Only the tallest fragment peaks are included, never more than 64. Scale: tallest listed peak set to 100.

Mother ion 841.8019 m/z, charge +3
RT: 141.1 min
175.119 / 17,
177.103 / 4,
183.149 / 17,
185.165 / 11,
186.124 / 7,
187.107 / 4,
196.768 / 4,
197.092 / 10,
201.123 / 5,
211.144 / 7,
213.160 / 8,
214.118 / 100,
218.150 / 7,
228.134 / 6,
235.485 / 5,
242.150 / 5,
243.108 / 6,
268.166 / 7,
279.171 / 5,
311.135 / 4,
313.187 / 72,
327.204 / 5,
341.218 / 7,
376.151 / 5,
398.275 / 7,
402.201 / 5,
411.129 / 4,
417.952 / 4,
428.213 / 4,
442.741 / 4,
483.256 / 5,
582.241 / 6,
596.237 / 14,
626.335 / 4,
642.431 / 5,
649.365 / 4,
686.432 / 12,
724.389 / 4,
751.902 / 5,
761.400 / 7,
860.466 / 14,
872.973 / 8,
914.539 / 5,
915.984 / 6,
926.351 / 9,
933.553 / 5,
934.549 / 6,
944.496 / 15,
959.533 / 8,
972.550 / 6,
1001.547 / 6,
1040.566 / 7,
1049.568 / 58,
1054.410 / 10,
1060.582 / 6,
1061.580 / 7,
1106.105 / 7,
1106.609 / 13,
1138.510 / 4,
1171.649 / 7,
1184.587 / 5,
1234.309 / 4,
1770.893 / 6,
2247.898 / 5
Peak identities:
214.118 b2
313.187 b3
1049.568 y20++
183.149 LP-CO internal
175.119 y1
944.496 y18++
1106.609 y21++ isotope
686.432 y5
185.165 VL-CO internal
197.092 b2-NH3
213.160 VL internal
268.166 PLG internal
211.144 LP internal
1106.105 y21++
1040.566 y20-H2O++
186.124 a2
915.984 y17++
483.256 PLGSGA internal
914.539 y7
242.150 GAI internal
751.902 y13++
327.204 NVL internal
Match: VNVLPLGSGAIAGTPFDIDRELLR 0.90
Calculated monoisotopic mass: 2522.3857 Da | Mass error: -0.7 ppm | Intensity explained: 61% | Measured neutral mass: 2522.384 Da

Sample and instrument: The sample was taken from Dicentrarchus labrax. Conditions of this sample: material: liver; time: 85 days of feeding. Digest: trypsin. Instrument = Q Exactive.